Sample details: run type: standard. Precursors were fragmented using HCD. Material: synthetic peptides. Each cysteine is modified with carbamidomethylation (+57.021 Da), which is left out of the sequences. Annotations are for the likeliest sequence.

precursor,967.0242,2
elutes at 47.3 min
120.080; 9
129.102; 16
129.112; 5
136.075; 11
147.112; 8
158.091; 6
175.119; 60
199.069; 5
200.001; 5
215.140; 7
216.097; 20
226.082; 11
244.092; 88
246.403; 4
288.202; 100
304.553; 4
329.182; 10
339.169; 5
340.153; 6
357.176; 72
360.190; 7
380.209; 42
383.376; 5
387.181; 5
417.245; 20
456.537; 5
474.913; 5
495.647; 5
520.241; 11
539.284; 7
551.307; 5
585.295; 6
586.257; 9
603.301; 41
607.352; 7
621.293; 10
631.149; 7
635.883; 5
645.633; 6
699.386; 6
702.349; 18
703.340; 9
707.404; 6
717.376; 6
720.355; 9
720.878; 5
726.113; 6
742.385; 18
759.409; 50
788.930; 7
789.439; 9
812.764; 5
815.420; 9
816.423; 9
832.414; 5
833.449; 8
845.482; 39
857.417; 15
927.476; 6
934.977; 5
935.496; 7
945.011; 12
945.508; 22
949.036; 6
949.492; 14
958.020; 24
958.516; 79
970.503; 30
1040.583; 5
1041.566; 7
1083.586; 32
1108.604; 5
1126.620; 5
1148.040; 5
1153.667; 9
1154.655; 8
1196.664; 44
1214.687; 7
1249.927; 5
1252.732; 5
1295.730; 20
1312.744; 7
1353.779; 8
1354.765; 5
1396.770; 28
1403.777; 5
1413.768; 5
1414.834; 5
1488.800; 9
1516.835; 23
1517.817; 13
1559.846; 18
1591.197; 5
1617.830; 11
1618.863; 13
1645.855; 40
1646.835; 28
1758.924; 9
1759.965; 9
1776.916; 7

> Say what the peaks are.
175.119 y1 +R, 288.202 y2 +L, 417.245 y3 +E, 603.301 y5 +GE, 759.409 y6 +R, 607.352 y10^2, 1312.744 y11 +V, 707.404 y12^2 +T, 788.930 y13^2 +Y, 845.482 y14^2 +L, 244.092 b2 +NE, 357.176 b3 +L, 520.241 b4 +Y, 621.293 b5 +T, 720.355 b6 +V, 833.449 b7 +L, 1645.855 b14, 1758.924 b15 +L, 158.091 y1-NH3, 585.295 y5-H2O, 742.385 y6-NH3, 857.417 y7-NH3, 970.503 y8-NH3, 1083.586 y9-NH3, 1196.664 y10-NH3, 1295.730 y11-NH3, 1396.770 y12-NH3, 1559.846 y13-NH3, 226.082 b2-H2O, 339.169 b3-H2O, 340.153 b3-NH3, 702.349 b6-H2O, 703.340 b6-NH3, 815.420 b7-H2O, 816.423 b7-NH3, 216.097 a2, 329.182 a3, 958.020 p-H2O^2, 958.516 p-NH3^2, 129.112 imm. R, 136.075 imm. Y, 789.439 y13^2+i

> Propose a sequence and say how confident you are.
1. NELYTVLLIDRGEELR | 0.99

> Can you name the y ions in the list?
y1, y2, y3, y5, y6, y10, y11, y12, y13 and y14.

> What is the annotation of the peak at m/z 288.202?
m/z 288.202 = y2; the last 2 residues (LR), charge 1+.